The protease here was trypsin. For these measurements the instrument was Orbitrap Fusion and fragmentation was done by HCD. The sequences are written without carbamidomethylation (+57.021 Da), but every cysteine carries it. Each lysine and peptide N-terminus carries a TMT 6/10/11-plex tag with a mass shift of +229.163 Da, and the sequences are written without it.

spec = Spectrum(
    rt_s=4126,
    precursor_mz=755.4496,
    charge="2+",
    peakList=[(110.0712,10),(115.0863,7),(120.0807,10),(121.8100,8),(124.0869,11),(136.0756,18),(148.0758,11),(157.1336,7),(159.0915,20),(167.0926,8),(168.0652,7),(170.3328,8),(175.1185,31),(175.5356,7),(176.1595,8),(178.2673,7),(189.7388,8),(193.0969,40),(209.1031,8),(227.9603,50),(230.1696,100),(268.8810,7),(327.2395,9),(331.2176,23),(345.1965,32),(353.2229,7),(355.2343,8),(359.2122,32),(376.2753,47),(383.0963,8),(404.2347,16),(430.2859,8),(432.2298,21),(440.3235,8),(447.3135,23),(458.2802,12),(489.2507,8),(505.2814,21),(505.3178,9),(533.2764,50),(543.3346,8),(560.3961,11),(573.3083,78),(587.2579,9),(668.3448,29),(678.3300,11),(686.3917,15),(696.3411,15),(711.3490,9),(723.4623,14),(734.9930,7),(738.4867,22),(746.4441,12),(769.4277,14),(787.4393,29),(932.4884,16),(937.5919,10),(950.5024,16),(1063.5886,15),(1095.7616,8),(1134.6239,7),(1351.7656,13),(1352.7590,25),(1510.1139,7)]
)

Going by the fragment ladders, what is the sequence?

A neutral mass of 1508.885 Da follows from the precursor at m/z 755.4496 with charge 2+.

In the y series, reading runs from the C-terminus and begins at water plus a proton (19.018):
y1 376.2753: +357.2575 = K(+229.16)
y2 447.3135: +71.0382 = A
y3 560.3961: +113.0826 = L/I
y4 723.4623: +163.0662 = Y
y6 937.5919: +214.1296 = a gap (could be L/I + T, in either order)
Final y -> MH+: 572.30 = an unresolved gap

Stepping through the b ions from the N-terminus, beginning from a proton (1.007):
b1 359.2122: +358.2049 = E with the terminal +229.16
b2 458.2802: +99.0680 = V
b3 573.3083: +115.0281 = D
b4 686.3917: +113.0834 = L/I
b5 787.4393: +101.0476 = T
b6 950.5024: +163.0631 = Y
b7 1063.5886: +113.0862 = L/I
b8 1134.6239: +71.0353 = A
Last b ion to MH+ minus water: 357.26 = K(+229.16)

The spectrum matches EVDLTYIAK, whose calculated mass is 1508.886 Da. The steps do not tell L from I, so the letters chosen there are not shown by the ladders.

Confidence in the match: 0.99
Ions assigned: 376.2753 is y1 | 447.3135 is y2 | 560.3961 is y3 | 723.4623 is y4 | 937.5919 is y6 | 359.2122 is b1 | 458.2802 is b2 | 573.3083 is b3 | 686.3917 is b4 | 787.4393 is b5 | 950.5024 is b6 | 1063.5886 is b7 | 1134.6239 is b8 | 769.4277 is b5-H2O | 932.4884 is b6-H2O | 331.2176 is a1 | 430.2859 is a2 | 746.4441 is prec-H2O(2+) | 136.0756 is imm(Y) | 230.1696 is cleaved tag